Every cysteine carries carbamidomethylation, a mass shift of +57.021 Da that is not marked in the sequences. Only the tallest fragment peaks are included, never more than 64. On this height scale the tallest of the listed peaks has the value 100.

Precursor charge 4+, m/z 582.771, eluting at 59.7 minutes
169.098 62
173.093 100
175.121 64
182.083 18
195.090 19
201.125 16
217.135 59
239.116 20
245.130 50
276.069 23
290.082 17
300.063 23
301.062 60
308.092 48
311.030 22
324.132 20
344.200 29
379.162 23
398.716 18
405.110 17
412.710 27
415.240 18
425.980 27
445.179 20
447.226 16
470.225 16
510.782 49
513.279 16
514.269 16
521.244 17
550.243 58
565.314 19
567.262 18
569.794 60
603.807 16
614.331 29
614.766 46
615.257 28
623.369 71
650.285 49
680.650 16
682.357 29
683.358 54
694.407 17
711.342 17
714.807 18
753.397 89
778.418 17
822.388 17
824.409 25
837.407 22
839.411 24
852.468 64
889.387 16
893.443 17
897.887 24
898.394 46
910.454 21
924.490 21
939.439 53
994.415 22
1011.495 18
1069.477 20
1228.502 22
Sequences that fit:
  IKGHECVDCEAQETHPFVAT 0.80
Annotated peaks:
169.098 62 ?
173.093 100 y2-H2O
175.121 64 ?
182.083 18 ?
195.090 19 ?
201.125 16 ?
217.135 59 ?
239.116 20 ?
245.130 50 ?
276.069 23 ?
290.082 17 ?
300.063 23 ?
301.062 60 ?
308.092 48 ?
311.030 22 ?
324.132 20 int(GHE)
344.200 29 int(PFV)
379.162 23 ?
398.716 18 ?
405.110 17 int(DCE)
412.710 27 b7^2
415.240 18 int(PFVA)
425.980 27 ?
445.179 20 ?
447.226 16 ?
470.225 16 b8^2
510.782 49 ?
513.279 16 ?
514.269 16 ?
521.244 17 ?
550.243 58 b9^2
565.314 19 b5
567.262 18 ?
569.794 60 ?
603.807 16 ?
614.331 29 ?
614.766 46 b10^2
615.257 28 ?
623.369 71 ?
650.285 49 b11^2
680.650 16 ?
682.357 29 ?
683.358 54 ?
694.407 17 ?
711.342 17 ?
714.807 18 ?
753.397 89 ?
778.418 17 ?
822.388 17 ?
824.409 25 b7
837.407 22 ?
839.411 24 ?
852.468 64 ?
889.387 16 b15-NH3^2
893.443 17 ?
897.887 24 b15^2
898.394 46 b15^2+i
910.454 21 ?
924.490 21 ?
939.439 53 b8
994.415 22 ?
1011.495 18 y9-H2O
1069.477 20 b18^2
1228.502 22 b10

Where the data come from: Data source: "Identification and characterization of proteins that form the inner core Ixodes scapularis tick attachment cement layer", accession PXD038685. The study covers Ixodes scapularis and Oryctolagus cuniculus. Laser-captured cement from skin cryosections extracted in urea buffer, reduced (TCEP), alkylated (iodoacetamide), trypsin-digested in solution; nanoflow reversed-phase C18 LC-MS/MS on Easy NanoLC II with Q Exactive, searched against tick and rabbit proteins. Sample details: extract: urea protein extract, trypsin digest. Enzyme: trypsin. MS used: Q Exactive HF.